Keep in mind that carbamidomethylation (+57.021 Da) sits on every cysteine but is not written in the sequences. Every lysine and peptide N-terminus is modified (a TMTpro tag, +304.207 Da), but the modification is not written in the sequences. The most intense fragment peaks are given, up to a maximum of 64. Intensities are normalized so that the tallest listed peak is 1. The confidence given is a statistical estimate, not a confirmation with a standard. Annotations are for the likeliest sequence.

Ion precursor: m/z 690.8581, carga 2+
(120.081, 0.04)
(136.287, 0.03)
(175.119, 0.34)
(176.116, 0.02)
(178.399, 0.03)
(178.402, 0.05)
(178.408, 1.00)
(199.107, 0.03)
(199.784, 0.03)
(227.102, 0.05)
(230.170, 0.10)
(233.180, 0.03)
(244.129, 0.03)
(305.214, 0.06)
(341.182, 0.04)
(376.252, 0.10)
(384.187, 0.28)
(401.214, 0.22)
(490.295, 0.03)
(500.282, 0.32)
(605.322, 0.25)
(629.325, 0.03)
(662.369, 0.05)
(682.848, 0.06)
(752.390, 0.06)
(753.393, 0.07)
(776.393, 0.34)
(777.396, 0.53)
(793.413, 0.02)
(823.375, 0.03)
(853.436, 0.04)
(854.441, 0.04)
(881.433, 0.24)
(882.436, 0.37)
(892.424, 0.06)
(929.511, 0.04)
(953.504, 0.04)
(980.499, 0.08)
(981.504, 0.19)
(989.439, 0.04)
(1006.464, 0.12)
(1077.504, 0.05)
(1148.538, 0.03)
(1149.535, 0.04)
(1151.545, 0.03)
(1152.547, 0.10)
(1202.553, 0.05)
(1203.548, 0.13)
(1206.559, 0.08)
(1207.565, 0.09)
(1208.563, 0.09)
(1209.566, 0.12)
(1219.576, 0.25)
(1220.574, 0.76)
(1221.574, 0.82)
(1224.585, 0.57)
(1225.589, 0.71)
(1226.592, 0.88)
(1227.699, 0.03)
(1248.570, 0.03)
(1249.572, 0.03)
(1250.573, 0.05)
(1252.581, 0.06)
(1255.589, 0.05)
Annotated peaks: y1+ 175.119, y3+ 401.214, y4+ 500.282, y5+ 629.325, y6+ 776.393, b1+ 376.252, b2+ 490.295, b3+ 605.322, b4+ 752.390, b5+ 881.433, b6+ 980.499, y3-NH3+ 384.187, a5+ 853.436, immonium F 120.081, cleaved tag 305.214, a5+ 13C 854.441
Top hit: ANDFEVPER (almost certain)
Modified residues: only the fixed ones
Calculated monoisotopic mass: 1379.7006 Da
Mass error: +0.8 ppm
Intensity explained: 23%
Bond coverage: 7 of 8
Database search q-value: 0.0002
From protein: Prospero homeobox protein 1 (PROX1, Q92786)
Measured neutral mass: 1379.702 Da

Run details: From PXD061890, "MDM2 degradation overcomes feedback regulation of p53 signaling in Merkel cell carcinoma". In terms of species, the sample is from Homo sapiens. Protease for the digest: trypsin. Fragmentation by HCD; spectra measured on Orbitrap Fusion Lumos.